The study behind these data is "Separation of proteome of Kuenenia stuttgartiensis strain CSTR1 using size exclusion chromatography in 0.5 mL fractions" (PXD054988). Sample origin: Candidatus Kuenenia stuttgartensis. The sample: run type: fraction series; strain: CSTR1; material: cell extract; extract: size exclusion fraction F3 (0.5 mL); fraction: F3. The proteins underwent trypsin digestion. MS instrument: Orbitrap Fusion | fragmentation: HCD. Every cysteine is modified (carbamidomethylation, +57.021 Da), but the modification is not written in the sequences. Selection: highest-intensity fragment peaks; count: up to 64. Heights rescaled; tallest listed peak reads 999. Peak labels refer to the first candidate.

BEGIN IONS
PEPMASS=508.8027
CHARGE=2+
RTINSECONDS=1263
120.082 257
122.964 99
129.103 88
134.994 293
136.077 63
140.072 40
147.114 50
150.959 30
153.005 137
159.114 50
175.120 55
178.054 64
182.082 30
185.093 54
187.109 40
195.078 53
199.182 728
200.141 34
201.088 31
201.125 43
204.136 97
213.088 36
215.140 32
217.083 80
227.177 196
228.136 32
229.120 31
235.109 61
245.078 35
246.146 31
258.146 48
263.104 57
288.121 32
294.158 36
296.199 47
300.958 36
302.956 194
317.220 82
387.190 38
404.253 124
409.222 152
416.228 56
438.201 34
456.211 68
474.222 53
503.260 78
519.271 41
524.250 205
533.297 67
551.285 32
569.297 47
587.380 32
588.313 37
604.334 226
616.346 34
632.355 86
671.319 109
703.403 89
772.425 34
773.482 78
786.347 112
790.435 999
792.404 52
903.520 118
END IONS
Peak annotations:
129.103: y1-H2O
147.114: y1
187.109: y2-NH3
199.182: a2
201.088: internal-AE
201.125: internal-IS
204.136: y2
217.083: internal-ES
227.177: b2
258.146: y5-H2O++
288.121: internal-AES
294.158: y6-NH3++
296.199: b3-H2O
317.220: y3
387.190: internal-SVAE
404.253: y4
533.297: y5
604.334: y6
703.403: y7
772.425: y8-H2O
790.435: y8
903.520: y9
Possible identities:
* IISVAESIGK: confident, 99%
Formula: C45H81N11O15 | Precursor error: -0.5 ppm | Backbone bonds with an ion: 9 of 9 | From protein: UDP-glucose 6-dehydrogenase (tuaD, Q1Q302) | Species: Kuenenia stuttgartiensis | Measured neutral mass: 1015.591 Da | Termini: one end was not made by the enzyme